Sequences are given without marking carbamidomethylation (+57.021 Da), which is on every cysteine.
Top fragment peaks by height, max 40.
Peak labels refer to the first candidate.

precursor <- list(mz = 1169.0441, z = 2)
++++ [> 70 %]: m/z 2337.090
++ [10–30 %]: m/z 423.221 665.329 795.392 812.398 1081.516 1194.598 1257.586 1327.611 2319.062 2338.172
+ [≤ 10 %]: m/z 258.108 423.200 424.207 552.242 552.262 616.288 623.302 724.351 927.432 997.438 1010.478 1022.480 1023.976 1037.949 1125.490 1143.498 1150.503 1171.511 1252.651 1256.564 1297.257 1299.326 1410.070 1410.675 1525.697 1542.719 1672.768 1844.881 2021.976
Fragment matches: 423.221 is y3 +FEK, 552.262 is y4 +E, 623.302 is y5 +A, 724.351 is y6 +T, 795.392 is y7 +A, 1010.478 is y9 +SQ, 1081.516 is y10 +A, 1194.598 is y11 +L, 1410.675 is y13 +SE, 1525.697 is y14 +D, 1672.768 is y15 +F, 423.200 is b3 +FFQ, 552.242 is b4 +E, 665.329 is b5 +L, 812.398 is b6 +F, 927.432 is b7 +D, 1143.498 is b9 +SE, 1327.611 is b11 +LA, 1542.719 is b13 +SQ, 997.438 is b8-NH3, 1125.490 is b9-H2O, 2337.090 is prec, 258.108 is internal QE
Possible identities:
1. FFQELFDSELASQATAEFEK - confident
Modifications: none
Molecular formula: C107H153N23O36
Precursor mass error: -4.8 ppm
Intensity explained: 75%
Bond coverage: 13 of 19
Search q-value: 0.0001
Source protein: Peroxisomal biogenesis factor 19 (PEX19, P40855)
Protein positions: 70-89
Measured neutral mass: 2336.074 Da

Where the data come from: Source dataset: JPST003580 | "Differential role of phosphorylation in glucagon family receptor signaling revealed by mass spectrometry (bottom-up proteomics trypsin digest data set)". The sample originates from Homo sapiens. The sample: strain: FreeStyle 293-F; material: cells; treatment: glucagon (1-29); dose: 1 µM; time: 10 min. The proteins underwent trypsin digestion.